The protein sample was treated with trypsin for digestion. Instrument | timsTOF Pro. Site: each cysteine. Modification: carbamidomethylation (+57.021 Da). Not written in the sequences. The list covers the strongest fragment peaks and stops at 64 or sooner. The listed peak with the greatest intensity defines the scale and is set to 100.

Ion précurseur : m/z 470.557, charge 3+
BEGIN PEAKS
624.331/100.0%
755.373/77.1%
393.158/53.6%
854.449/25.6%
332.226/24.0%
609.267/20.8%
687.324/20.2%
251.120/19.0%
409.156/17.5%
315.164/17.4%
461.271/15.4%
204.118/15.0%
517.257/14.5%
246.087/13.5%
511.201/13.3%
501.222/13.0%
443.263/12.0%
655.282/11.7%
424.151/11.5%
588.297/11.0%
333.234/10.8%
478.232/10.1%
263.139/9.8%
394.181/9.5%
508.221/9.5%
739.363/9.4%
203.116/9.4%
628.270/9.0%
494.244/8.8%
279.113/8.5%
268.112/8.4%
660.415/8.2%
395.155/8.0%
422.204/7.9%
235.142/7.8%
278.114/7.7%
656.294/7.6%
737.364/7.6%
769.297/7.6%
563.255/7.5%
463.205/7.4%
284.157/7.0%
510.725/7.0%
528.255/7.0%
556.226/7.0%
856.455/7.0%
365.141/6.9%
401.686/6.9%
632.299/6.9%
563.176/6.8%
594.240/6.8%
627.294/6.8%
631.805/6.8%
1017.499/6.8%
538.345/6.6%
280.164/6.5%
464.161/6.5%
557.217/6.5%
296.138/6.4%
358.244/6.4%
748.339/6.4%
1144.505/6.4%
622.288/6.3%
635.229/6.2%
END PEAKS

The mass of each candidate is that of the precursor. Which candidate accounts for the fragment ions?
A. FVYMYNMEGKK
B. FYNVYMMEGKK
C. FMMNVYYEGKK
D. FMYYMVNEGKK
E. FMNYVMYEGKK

The answer is E, FMNYVMYEGKK. Counting the matched b and y ions gives 3 for A, 4 for B, 5 for C, 4 for D and 11 for E.

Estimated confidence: near certain, 99%
Peak labels:
ion	m/z
y3	332.226
y4	461.271
y5	624.331
y6	755.373
y7	854.449
y8	1017.499
y10^2+	631.805
b2	279.113
b3	393.158
b4	556.226
b5	655.282
y4-H2O	443.263
y6-H2O	737.364
b6-NH3	769.297
a2	251.120
a5	627.294
YV-CO internal	235.142
YV internal	263.139
NY internal	278.114
EGK internal	315.164
YVM internal	394.181
MNY internal	409.156
MYE internal	424.151
YEGK internal	478.232
MNYV internal	508.221